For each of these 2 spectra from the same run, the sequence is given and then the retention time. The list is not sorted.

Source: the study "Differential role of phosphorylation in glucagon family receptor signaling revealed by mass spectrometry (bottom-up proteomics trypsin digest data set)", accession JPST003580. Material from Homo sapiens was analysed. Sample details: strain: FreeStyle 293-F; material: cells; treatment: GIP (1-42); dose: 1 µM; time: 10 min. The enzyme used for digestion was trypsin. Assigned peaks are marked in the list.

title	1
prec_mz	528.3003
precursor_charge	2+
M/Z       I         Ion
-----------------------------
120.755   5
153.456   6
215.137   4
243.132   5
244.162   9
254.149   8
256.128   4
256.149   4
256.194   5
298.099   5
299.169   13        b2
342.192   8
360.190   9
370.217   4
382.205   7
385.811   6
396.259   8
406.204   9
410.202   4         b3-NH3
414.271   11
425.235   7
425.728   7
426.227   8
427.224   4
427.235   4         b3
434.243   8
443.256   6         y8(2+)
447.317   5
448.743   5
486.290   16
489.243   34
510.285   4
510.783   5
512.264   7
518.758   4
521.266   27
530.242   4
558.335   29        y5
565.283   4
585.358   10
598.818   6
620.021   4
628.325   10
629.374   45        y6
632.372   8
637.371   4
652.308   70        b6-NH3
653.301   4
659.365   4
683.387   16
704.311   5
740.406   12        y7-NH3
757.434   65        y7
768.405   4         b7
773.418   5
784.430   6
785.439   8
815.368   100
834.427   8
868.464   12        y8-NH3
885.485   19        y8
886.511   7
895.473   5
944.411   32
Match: (+57.02)-LQQAGNVLR
How sure: 85%
Lower-ranked matches: something else [15%]
RT (min): 25.6

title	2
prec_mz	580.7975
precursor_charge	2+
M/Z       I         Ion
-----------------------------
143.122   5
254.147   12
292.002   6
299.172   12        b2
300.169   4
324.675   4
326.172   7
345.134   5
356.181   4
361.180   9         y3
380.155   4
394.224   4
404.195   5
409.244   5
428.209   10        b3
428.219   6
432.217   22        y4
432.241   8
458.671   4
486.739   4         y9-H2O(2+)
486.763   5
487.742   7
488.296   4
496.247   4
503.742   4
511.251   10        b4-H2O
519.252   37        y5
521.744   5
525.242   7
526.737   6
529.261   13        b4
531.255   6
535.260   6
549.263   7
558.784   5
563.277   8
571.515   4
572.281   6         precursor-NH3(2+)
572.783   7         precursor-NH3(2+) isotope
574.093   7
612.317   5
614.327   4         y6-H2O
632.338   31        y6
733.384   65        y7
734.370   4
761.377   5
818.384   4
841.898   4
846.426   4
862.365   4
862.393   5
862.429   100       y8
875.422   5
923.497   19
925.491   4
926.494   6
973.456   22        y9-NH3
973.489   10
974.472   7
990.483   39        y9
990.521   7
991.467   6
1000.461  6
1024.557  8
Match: (+57.02)-LQETLSAADR
How sure: 90%
RT (min): 25.9